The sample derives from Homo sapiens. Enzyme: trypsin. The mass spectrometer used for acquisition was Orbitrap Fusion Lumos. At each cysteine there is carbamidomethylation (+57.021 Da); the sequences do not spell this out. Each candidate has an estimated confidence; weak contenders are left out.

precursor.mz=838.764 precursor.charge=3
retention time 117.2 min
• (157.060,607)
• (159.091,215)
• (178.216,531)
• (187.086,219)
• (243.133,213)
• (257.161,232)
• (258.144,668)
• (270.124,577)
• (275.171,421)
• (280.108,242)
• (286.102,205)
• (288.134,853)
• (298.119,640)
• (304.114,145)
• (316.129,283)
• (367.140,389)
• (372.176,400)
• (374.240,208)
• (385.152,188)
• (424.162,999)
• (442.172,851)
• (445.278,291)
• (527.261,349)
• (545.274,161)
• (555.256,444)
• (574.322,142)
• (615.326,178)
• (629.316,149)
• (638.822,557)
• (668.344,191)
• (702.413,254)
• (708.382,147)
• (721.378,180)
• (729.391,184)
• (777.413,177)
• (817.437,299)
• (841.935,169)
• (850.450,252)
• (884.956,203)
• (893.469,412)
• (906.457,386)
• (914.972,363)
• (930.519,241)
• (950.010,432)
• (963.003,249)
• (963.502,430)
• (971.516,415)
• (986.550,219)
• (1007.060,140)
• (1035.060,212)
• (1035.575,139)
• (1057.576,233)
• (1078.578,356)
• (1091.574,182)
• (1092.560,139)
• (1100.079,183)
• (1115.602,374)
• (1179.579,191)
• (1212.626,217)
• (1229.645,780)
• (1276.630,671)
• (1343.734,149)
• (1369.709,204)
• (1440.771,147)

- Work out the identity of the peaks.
  159.09	imm(W)
243.13	internal LE
257.16	y2-H2O
258.14	y2-NH3
275.17	y2
288.13	a2
298.12	b2-H2O
316.13	b2
372.18	internal LEE
374.24	y3
385.15	b3-H2O
442.17	b4-H2O
445.28	y4
555.26	b5-H2O
574.32	y5
615.33	y11^2+
668.34	b6-H2O
702.41	y6
729.39	y13^2+
777.41	y14-NH3^2+
817.44	y7
841.94	y15-NH3^2+
850.45	y15^2+
906.46	y16-NH3^2+
914.97	y16^2+
930.52	y8
963.00	y17-NH3^2+
963.50	y17-NH3^2+ isotope
971.52	y17^2+
1091.57	y20-NH3^2+
1100.08	y20^2+
1115.60	y10
1212.63	y11-NH3
1229.65	y11
1369.71	y12-NH3

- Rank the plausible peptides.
  1. EWSGLLEELAR[Deamidated]NGQIDKEAVQK: 90%

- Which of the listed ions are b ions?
  b2.